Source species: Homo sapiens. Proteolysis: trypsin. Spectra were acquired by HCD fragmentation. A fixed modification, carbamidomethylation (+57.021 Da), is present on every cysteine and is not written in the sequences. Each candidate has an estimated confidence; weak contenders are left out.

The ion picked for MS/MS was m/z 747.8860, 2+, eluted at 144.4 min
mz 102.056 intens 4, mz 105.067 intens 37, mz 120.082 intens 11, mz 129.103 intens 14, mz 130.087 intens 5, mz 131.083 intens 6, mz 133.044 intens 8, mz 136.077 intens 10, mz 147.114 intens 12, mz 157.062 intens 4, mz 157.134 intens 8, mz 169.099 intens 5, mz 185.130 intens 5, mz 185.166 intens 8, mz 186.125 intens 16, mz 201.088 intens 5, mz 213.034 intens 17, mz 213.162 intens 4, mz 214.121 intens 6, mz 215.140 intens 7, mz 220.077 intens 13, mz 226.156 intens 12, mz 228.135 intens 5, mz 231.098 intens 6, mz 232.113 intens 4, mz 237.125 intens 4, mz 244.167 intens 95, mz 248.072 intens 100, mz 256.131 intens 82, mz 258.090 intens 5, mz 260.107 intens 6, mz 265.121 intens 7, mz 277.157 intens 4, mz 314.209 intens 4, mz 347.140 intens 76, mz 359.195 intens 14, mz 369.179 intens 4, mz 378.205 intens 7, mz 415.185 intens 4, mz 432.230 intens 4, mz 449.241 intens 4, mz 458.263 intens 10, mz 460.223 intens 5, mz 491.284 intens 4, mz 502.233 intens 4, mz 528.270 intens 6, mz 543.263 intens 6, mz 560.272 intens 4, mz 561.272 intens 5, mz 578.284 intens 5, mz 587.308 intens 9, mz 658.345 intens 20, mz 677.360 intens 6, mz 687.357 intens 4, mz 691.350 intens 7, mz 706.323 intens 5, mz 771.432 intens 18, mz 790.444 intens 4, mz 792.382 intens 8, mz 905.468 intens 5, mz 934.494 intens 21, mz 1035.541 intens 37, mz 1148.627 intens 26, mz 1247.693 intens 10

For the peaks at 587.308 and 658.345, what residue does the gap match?
The match is alanine (A): gap 71.037, residue mass 71.037.

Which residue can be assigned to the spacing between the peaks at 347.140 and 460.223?
Spacing 113.083 -> leucine or isoleucine (L/I), residue mass 113.084.

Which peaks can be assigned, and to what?
y(1) +K: 147.114
y(2) +P: 244.167
y(3) +D: 359.195
y(4) +V: 458.263
y(5) +Q(deam): 587.308
y(6) +A: 658.345
y(7) +L: 771.432
y(8) +Y: 934.494
y(9) +T: 1035.541
y(10) +I: 1148.627
y(11) +V: 1247.693
b(2) +SC: 248.072
b(3) +V: 347.140
b(4) +I: 460.223
b(5) +T: 561.272
y(1)-H2O: 129.103
y(1)-NH3: 130.087
y(2)-H2O: 226.156
b(5)-H2O: 543.263
b(6)-H2O: 706.323
a(2): 220.077
a(4): 432.230
int(LA-CO): 157.134
int(LA): 185.130
int(VI-CO): 185.166
int(AQ(deam)): 201.088
int(VI): 213.162
int(IT): 215.140
int(CV-CO): 232.113
int(TY-CO): 237.125
int(CV): 260.107
int(TY): 265.121
int(YL): 277.157
int(VIT): 314.209
int(ITY): 378.205
int(AQ(deam)VD): 415.185
int(TYLA): 449.241
imm(C(cam)): 133.044
imm(Y): 136.077

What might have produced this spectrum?
1. SCVITYLAQ(deam)VDPK, 99%

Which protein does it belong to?
START domain-containing protein 10 (STARD10, Q9Y365), residues 180 to 192.